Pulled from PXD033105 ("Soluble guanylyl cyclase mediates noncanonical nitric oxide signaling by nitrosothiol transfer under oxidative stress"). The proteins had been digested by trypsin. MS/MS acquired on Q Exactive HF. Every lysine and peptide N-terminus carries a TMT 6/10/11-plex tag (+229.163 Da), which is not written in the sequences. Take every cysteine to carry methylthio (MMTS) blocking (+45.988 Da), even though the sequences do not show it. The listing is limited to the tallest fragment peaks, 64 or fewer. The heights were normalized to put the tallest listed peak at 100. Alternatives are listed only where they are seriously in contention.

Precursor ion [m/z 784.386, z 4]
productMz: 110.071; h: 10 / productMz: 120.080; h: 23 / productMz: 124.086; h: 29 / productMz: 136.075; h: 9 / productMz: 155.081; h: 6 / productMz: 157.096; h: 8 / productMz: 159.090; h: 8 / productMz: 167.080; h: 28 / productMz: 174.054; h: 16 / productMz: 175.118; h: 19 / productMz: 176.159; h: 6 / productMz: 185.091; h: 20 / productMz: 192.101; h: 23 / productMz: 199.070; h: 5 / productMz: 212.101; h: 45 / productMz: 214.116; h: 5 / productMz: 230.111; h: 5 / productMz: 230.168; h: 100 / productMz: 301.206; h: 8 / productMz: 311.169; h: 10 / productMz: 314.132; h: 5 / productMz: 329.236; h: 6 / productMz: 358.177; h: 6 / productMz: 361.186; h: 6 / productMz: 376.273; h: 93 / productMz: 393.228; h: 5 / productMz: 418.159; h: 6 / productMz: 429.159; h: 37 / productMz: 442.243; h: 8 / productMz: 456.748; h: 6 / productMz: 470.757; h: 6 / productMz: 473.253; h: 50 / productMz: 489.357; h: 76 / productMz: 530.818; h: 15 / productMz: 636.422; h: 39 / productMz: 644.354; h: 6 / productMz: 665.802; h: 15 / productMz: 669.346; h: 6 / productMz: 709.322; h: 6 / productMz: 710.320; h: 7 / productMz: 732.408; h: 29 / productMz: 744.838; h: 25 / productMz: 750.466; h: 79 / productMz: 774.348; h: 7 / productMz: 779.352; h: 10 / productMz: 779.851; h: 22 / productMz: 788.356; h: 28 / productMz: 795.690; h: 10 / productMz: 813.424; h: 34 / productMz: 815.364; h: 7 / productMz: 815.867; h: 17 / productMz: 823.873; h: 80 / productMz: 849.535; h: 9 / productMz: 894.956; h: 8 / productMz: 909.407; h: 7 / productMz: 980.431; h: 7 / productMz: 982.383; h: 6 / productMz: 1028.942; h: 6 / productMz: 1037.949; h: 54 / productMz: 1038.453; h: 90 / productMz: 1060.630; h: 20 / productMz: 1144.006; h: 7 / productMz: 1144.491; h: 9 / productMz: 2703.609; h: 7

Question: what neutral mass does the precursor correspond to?
3133.515 Da, found by subtracting 1.00728 from the m/z and multiplying the difference by 4.

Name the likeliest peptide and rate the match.
#1 AGDGRPCPTAESASAPSEDPNVNFLK	0.99

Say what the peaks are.
120.080 -> imm. F; 157.096 -> int PS-CO; 167.080 -> int PS-H2O; 185.091 -> int PS; 212.101 -> int PN; 214.116 -> int NV; 230.111 -> int ASA; 230.168 -> whole tag; 301.206 -> b1; 311.169 -> int PNV; 314.132 -> int PSE; 361.186 -> int VNF; 376.273 -> y1; 429.159 -> int PSED; 473.253 -> b3; 489.357 -> y2; 530.818 -> y7++; 636.422 -> y3; 665.802 -> b11++; 669.346 -> b5-NH3; 709.322 -> b12++; 744.838 -> b13++; 750.466 -> y4; 779.352 -> b14-H2O++; 788.356 -> b14++; 815.364 -> b15-NH3++; 823.873 -> b15++; 849.535 -> y5; 980.431 -> b18++; 1028.942 -> b19-H2O++; 1037.949 -> b19++; 1038.453 -> b19++ isotope; 1060.630 -> y7

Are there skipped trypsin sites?
Zero.

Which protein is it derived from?
Sequestosome-1 (Sqstm1, O08623, Rattus norvegicus), residues 210 to 235.

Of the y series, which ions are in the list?
y1, y2, y3, y4, y5 and y7.

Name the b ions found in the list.
b1, b3, b11, b12, b13, b14, b15, b18 and b19.